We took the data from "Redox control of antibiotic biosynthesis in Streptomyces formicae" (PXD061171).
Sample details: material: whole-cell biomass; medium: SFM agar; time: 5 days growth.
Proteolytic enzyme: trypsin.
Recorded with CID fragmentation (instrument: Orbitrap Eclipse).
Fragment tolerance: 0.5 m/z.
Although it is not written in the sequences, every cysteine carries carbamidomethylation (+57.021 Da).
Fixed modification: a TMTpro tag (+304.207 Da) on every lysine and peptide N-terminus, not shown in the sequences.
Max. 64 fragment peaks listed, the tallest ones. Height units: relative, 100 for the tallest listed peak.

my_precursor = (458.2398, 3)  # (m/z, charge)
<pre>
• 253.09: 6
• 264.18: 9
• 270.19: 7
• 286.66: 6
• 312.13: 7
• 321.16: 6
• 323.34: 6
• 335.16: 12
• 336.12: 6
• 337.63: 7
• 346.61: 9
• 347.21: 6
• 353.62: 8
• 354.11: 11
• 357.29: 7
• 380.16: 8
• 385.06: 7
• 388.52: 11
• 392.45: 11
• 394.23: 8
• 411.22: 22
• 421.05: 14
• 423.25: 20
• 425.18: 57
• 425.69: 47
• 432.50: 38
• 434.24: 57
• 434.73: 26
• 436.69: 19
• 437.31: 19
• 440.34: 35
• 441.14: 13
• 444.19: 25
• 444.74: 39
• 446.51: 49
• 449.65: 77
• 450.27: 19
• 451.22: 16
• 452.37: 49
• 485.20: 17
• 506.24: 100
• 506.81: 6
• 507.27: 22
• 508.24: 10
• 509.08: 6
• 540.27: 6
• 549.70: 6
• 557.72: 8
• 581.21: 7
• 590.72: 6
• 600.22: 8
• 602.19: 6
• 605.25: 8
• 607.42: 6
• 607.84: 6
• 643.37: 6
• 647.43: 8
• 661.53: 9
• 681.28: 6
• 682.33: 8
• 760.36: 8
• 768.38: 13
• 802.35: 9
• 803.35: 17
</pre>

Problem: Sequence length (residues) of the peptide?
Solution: Length: 10 residues.

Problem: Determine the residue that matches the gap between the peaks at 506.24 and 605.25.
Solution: The gap equals 99.01 and corresponds to valine (V), which has a residue mass of 99.07.

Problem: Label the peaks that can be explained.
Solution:
* 506.24 = y4
* 434.24 = b6++
* 425.18 = b6-H2O++
* 432.50 = y8++
* 485.20 = b7++
* 768.38 = b5
* 346.61 = y6++
* 600.22 = b9++
* 605.25 = y5
* 681.28 = b4

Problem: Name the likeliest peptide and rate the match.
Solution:
- FGGDSVTETR - high, 95%

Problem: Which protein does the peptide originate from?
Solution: Chorismate synthase (aroC, A0A291Q388), residues 375 to 384.

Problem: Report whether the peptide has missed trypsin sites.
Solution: Missed sites: 0.

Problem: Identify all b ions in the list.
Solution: b4, b5, b6, b7 and b9.

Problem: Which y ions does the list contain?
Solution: y4, y5, y6 and y8.